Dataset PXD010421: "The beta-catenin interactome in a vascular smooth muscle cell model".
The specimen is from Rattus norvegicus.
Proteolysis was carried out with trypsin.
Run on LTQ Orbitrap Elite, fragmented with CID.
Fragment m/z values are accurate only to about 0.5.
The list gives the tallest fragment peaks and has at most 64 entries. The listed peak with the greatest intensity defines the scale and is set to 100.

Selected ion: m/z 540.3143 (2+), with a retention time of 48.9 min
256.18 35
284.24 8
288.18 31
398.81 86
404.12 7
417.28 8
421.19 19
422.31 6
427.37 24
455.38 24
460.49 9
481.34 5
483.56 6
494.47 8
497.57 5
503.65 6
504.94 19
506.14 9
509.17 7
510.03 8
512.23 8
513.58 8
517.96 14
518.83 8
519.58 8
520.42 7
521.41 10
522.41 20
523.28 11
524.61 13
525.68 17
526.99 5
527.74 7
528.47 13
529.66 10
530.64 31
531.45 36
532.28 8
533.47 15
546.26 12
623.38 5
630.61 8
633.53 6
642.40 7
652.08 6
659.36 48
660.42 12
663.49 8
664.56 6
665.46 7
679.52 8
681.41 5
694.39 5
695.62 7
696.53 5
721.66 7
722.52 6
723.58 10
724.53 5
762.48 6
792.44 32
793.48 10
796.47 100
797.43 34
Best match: (cam)-LLHIEELR
Confidence: 0.70
Precursor neutral mass: 1078.614 Da
Peak identities: 256.18 = a2, 284.24 = b2, 288.18 = y2, 398.81 = y6^2, 417.28 = y3, 421.19 = b3, 422.31 = b3 13C, 455.38 = y7^2, 531.45 = precursor-H2O^2, 546.26 = y4, 642.40 = y5-NH3, 659.36 = y5, 660.42 = y5 13C, 663.49 = b5, 792.44 = b6, 793.48 = b6 13C, 796.47 = y6, 797.43 = y6 13C